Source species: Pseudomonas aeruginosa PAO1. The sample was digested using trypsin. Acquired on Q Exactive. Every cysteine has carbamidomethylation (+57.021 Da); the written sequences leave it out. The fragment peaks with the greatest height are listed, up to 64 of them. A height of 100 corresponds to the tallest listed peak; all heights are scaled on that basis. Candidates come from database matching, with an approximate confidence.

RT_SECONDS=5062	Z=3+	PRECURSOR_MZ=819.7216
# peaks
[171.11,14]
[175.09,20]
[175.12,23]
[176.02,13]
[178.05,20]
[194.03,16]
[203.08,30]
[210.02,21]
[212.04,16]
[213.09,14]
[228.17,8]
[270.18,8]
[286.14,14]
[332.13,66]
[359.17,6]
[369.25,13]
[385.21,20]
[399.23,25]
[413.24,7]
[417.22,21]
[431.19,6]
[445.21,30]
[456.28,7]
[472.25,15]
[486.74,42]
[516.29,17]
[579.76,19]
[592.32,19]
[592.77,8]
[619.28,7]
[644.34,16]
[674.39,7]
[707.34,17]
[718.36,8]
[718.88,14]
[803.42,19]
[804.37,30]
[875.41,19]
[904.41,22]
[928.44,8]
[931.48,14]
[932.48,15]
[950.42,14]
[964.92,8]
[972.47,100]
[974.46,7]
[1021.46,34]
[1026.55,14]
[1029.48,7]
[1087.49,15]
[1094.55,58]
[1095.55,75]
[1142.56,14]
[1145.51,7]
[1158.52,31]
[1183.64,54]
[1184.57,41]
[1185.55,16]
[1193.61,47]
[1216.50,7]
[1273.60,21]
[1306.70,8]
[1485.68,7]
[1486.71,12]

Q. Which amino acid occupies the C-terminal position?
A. Arginine, written R.

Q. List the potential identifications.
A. IGVEIQGDKSDMPDPACQVNQR
Match confidence: almost certain

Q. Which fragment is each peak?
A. 171.11 = b2; 175.12 = y1; 270.18 = b3; 286.14 = internal-GVE; 399.23 = b4; 417.22 = y3; 486.74 = y8++; 516.29 = y4; 592.77 = y10++; 644.34 = y5; 804.37 = y6; 875.41 = y7; 964.92 = y17-NH3++; 972.47 = y8; 1021.46 = y18-NH3++; 1087.49 = y9; 1142.56 = b11; 1273.60 = b12; 1485.68 = b14
Further peaks fit a co-eluting peptide: AMEIVYQEEELKR (2+, m/z 819.41): 203.08 = b2; 332.13 = b3; 445.21 = b4; 707.34 = b6; 803.42 = y6; 931.48 = y7; 1094.55 = y8; 1193.61 = y9